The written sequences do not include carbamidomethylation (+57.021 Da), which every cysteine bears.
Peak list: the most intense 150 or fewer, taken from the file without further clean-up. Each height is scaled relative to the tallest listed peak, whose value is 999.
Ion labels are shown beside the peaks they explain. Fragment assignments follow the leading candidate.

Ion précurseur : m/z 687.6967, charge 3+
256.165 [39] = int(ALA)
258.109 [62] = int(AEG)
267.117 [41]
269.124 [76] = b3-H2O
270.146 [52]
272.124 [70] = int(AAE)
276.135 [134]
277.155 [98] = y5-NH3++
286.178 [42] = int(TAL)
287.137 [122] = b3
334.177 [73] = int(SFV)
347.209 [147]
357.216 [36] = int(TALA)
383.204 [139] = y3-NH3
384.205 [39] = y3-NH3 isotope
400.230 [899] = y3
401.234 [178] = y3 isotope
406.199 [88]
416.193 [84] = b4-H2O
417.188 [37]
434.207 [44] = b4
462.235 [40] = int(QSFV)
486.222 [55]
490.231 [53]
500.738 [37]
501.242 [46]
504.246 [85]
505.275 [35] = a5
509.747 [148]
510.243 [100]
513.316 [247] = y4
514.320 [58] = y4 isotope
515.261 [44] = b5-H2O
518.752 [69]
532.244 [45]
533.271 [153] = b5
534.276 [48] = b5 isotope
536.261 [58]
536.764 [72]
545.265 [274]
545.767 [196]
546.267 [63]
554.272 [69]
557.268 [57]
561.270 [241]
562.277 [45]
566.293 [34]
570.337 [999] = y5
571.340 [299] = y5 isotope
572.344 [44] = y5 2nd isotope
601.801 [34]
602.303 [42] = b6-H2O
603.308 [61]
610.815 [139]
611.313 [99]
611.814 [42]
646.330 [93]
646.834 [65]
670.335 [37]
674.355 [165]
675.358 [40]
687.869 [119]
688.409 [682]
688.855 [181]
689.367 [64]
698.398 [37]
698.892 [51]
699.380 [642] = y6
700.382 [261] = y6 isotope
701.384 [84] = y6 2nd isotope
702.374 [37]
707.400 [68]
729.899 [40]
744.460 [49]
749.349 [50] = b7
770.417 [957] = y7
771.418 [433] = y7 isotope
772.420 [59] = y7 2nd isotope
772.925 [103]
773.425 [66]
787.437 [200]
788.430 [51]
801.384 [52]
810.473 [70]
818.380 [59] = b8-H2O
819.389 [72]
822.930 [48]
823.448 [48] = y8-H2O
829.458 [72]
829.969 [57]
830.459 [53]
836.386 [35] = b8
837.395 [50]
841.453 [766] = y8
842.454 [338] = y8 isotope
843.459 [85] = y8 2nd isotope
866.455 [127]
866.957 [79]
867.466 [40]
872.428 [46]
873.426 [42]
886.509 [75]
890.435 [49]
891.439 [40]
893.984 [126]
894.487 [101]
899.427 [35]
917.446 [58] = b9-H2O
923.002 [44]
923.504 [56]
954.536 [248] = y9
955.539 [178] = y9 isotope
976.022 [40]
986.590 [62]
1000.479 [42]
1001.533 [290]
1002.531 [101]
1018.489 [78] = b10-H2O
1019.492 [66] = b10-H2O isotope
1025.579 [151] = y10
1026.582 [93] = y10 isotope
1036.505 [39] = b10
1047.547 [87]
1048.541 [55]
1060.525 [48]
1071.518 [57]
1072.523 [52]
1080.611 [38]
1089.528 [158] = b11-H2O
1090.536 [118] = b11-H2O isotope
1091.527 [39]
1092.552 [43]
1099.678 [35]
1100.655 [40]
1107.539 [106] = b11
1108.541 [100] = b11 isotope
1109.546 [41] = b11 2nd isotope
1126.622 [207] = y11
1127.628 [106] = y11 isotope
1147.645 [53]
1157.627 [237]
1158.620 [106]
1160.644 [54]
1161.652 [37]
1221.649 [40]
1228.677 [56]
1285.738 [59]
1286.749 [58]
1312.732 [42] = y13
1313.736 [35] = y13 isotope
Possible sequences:
1) AQSFVSESVTALAAEGLPQR - 0.90
Modifications: none; Formula: C89H145N25O31; Explained intensity: 55%; Bond coverage: 14 of 19; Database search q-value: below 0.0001; Protein: Co-chaperone DjlA N-terminal domain-containing protein (MXAN_5979, Q1CZQ9); Position in protein: 195-214; Species: Myxococcus xanthus; Observed mass: 2060.068 Da; Residues the ladder does not order: A1-S3, S6-E7, P18-R20

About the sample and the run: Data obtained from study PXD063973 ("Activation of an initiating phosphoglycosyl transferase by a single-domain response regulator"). This sample is of Myxococcus xanthus DK 1622 origin. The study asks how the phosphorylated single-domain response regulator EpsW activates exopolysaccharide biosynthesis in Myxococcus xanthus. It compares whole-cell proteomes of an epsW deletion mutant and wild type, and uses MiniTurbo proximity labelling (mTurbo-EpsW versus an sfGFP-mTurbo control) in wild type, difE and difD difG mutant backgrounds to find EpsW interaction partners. Enzyme: trypsin. Note that the data were acquired on Orbitrap Exploris 480 with HCD fragmentation.